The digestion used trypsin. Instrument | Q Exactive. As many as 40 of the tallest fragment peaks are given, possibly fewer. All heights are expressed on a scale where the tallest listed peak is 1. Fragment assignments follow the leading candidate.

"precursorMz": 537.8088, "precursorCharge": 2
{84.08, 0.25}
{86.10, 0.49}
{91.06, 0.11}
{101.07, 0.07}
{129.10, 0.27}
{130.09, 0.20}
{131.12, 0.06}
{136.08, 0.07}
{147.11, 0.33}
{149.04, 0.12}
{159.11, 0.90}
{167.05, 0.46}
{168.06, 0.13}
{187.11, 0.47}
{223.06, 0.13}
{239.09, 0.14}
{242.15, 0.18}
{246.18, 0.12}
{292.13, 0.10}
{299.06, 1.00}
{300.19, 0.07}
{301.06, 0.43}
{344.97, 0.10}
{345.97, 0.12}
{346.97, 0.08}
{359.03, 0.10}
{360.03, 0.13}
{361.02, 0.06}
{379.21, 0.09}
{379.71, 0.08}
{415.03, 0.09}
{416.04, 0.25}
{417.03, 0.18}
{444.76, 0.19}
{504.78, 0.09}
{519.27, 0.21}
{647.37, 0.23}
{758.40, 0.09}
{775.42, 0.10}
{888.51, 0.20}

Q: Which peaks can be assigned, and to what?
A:
m/z 159.11: a2
m/z 86.10: imm. L/I
m/z 187.11: b2
m/z 147.11: y1
m/z 129.10: y1-H2O
m/z 84.08: imm. K-NH3
m/z 647.37: y6
m/z 519.27: y5
m/z 888.51: y8
m/z 130.09: y1-NH3
m/z 444.76: y8++
m/z 242.15: int. LQ
m/z 246.18: y2
m/z 775.42: y7
m/z 758.40: y7-NH3
m/z 379.21: y7-H2O++
m/z 379.71: y7-NH3++
m/z 300.19: b3
m/z 101.07: imm. Q

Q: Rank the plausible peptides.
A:
1. SVLQKGESVK - high, 99%

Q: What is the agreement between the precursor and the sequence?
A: A theoretical m/z of 537.8113 puts the error at -4.7 ppm.

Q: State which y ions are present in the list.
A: y1, y2, y5, y6, y7 and y8.

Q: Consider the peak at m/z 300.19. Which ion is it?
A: The peak at m/z 300.19 is the ion b3, which here means the first 3 residues (SVL), charge 1+.

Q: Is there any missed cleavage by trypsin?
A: The missed-cleavage count is 1, with no cut after K5.